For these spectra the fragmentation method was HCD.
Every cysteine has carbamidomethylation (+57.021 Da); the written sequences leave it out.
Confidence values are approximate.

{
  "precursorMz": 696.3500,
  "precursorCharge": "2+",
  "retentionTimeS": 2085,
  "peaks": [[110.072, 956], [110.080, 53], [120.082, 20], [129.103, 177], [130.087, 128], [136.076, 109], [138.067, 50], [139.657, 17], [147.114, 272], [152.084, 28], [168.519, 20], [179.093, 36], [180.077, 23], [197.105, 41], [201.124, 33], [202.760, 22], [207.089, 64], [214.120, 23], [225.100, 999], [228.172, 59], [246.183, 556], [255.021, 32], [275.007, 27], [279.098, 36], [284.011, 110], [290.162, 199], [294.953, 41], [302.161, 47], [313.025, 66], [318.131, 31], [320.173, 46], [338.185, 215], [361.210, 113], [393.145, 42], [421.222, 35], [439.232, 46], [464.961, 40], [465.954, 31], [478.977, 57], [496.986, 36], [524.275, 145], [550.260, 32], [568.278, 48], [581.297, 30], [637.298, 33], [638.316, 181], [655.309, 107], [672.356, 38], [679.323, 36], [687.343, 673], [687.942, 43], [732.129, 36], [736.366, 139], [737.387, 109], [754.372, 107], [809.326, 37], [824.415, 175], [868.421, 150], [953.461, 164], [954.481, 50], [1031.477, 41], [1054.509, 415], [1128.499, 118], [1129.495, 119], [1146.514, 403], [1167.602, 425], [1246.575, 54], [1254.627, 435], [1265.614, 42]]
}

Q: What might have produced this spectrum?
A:
* HSITESVNYDVK (0.99)

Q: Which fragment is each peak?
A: 110.072 immonium H, 129.103 y1-18, 130.087 y1-17, 136.076 immonium Y, 147.114 y1, 197.105 a2, 201.124 internal-SI, 207.089 b2-18, 214.120 internal-VN, 225.100 b2, 228.172 y2-18, 246.183 y2, 279.098 internal-YD, 318.131 internal-TES, 320.173 b3-18, 338.185 b3, 361.210 y3, 393.145 internal-NYD, 421.222 b4-18, 439.232 b4, 524.275 y4, 550.260 b5-18, 568.278 b5, 637.298 b6-18, 638.316 y5, 655.309 b6, 687.343 parent-18^2, 736.366 b7-18, 737.387 y6, 754.372 b7, 824.415 y7, 868.421 b8, 953.461 y8, 1031.477 b9, 1054.509 y9, 1128.499 b10-18, 1129.495 b10-17, 1146.514 b10, 1167.602 y10, 1254.627 y11

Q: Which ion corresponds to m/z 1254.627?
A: m/z: 1254.627 | Ion: y11 | Description: the last 11 residues (SITESVNYDVK), charge 1+